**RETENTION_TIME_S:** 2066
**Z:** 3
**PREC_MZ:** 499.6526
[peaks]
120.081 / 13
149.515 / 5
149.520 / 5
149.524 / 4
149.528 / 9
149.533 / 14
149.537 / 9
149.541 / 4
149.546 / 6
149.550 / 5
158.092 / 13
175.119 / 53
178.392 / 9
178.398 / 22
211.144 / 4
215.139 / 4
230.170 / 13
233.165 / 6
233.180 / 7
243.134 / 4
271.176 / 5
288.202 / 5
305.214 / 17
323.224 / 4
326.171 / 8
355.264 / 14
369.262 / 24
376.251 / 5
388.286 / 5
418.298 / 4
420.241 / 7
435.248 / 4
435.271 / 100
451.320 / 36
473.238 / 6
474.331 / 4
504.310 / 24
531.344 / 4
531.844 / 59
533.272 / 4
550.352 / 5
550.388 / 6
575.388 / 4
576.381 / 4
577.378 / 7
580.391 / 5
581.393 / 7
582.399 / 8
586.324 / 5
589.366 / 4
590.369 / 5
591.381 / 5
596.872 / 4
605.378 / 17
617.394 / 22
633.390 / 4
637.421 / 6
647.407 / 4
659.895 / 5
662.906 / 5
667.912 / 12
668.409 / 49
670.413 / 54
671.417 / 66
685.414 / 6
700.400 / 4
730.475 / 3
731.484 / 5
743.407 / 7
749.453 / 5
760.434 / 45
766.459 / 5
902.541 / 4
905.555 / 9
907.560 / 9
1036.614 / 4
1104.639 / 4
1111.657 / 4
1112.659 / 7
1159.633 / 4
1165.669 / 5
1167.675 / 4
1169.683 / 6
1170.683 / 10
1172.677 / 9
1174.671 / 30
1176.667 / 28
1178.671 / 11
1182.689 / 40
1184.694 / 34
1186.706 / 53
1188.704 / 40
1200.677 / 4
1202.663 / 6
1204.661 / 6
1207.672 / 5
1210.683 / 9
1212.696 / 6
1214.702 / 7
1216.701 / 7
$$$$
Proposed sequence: (+304.21)-K(+304.21)PLDFLR [good, 95%]
Molecular formula: C58[13C]14H119N13[15N]4O16
Calculated mass: 1495.9372 Da
Precursor error: -0.8 ppm
Share of listed intensity explained: 29%
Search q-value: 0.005
Organism: Saccharomyces cerevisiae
Neutral mass: 1495.936 Da
Annotated peaks: 175.119 (y1), 288.202 (y2), 435.271 (y3), 760.434 (y6), 369.262 (b1(2+)), 474.331 (b3(2+)), 531.844 (b4(2+)), 605.378 (b5(2+)), 158.092 (y1-NH3), 271.176 (y2-NH3), 533.272 (y4-NH3), 743.407 (y6-NH3), 326.171 (internal-PLD), 473.238 (internal-PLDF), 586.324 (internal-PLDFL), 120.081 (imm(F)), 305.214 (cleaved tag)

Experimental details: The sample under study is from Saccharomyces cerevisiae. The proteins had been digested by trypsin. Frag. method: HCD.